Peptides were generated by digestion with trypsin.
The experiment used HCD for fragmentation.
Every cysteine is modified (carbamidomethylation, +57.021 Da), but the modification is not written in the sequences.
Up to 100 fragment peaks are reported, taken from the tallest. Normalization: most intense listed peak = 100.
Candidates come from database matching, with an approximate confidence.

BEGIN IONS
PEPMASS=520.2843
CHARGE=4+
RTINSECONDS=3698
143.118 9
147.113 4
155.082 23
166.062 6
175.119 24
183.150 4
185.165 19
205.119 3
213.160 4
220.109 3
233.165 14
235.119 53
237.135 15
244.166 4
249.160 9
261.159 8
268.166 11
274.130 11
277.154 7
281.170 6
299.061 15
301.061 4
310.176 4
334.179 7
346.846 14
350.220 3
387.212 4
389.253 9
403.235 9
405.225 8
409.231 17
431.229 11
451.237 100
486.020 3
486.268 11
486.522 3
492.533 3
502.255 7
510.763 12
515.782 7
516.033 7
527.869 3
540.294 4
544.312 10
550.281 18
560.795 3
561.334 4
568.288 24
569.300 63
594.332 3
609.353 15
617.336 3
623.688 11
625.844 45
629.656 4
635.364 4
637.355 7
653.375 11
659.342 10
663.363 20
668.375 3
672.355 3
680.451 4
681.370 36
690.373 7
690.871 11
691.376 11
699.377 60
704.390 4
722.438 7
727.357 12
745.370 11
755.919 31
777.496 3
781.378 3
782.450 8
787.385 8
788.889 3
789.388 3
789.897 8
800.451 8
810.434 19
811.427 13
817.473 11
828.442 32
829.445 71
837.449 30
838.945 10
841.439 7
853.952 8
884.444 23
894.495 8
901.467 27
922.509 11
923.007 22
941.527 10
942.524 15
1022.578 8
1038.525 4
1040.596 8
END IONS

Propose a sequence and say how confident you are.
HPGIYLFLVHPNEMVRR 0.99

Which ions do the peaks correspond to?
ion	m/z
int. PG	155.082
y1	175.119
int. LV-CO	185.165
int. LV	213.160
int. LF-CO	233.165
b2	235.119
int. VH	237.135
int. IY-CO	249.160
int. LF	261.159
int. PGI	268.166
b3-H2O	274.130
int. IY	277.154
y4²⁺	281.170
y8³⁺	346.846
int. LVH	350.220
b4-H2O	387.212
b4	405.225
int. PGIY	431.229
y7²⁺	451.237
y16⁴⁺	486.020
y8-H2O²⁺	510.763
prec-H2O⁴⁺	515.782
prec-NH3⁴⁺	516.033
a5	540.294
int. PGIYL	544.312
b14³⁺	550.281
y9-NH3²⁺	560.795
y4	561.334
b5	568.288
y9²⁺	569.300
y10-NH3²⁺	617.336
y10²⁺	625.844
a6	653.375
b6-H2O	663.363
y5-H2O	672.355
b6	681.370
y5	690.373
y11-NH3²⁺	690.871
y11-NH3²⁺+i	691.376
y11²⁺	699.377
int. PNEMVR	727.357
y12²⁺	755.919
y6-NH3	787.385
a7	800.451
b7-H2O	810.434
b7	828.442
y13²⁺	837.449
y7-NH3	884.444
y7	901.467
y15²⁺	922.509
y15²⁺+i	923.007
b8	941.527
b9-H2O	1022.578
y8	1038.525
b9	1040.596